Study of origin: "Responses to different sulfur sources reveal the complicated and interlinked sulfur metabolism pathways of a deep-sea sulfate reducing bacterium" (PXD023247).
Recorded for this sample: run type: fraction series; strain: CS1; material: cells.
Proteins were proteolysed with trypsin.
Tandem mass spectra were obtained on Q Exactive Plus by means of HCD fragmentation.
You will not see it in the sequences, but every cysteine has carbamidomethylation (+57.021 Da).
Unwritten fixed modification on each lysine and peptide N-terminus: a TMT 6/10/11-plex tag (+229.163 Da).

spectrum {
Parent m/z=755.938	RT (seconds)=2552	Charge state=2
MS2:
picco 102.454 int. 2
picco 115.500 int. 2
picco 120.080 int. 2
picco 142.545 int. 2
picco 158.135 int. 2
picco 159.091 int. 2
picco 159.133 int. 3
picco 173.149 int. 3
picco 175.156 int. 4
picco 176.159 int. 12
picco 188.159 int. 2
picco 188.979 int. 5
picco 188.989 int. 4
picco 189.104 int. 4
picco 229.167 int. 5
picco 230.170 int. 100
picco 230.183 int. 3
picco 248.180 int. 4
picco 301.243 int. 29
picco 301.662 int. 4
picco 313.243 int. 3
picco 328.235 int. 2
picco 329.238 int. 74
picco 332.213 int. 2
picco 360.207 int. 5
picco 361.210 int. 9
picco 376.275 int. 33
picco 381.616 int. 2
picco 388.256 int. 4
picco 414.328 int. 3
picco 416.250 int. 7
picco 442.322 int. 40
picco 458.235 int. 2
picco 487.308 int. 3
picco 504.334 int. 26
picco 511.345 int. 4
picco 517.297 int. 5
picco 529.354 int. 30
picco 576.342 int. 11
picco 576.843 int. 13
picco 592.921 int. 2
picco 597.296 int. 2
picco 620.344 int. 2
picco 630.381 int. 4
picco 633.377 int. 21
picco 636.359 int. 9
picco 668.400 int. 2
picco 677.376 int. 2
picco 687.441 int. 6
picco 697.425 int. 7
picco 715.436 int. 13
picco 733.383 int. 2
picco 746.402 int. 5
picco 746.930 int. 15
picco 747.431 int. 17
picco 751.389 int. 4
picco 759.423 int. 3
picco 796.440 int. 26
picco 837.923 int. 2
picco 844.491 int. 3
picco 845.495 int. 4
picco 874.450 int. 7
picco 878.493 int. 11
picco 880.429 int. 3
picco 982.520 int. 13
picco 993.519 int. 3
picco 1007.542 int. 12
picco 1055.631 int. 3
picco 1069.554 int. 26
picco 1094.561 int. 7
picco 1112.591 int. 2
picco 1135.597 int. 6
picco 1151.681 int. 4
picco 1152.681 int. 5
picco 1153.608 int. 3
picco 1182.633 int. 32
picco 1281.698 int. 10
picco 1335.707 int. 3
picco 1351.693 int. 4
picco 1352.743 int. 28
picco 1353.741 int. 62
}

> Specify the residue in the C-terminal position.
Lysine (K)

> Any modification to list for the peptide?
No, there is none to report.

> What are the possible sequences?
VLSWYEQK
Confidence: confident, 99%

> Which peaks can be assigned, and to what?
- intact tag, 230.170
- b1, 329.238
- b2, 442.322
- y1, 376.275
- y7, 1182.633
- b3, 529.354
- a1, 301.243
- y6, 1069.554
- y4, 796.440
- y2, 504.334
- y3, 633.377
- precursor-NH3^2, 747.431
- precursor-H2O^2, 746.930
- y5, 982.520
- b4, 715.436
- b6, 1007.542
- b5, 878.493
- b4-H2O, 697.425
- a4, 687.441
- b7, 1135.597
- b3-H2O, 511.345
- y2-NH3, 487.308
- a2, 414.328
- immonium W, 159.091

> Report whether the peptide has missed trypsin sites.
No missed sites.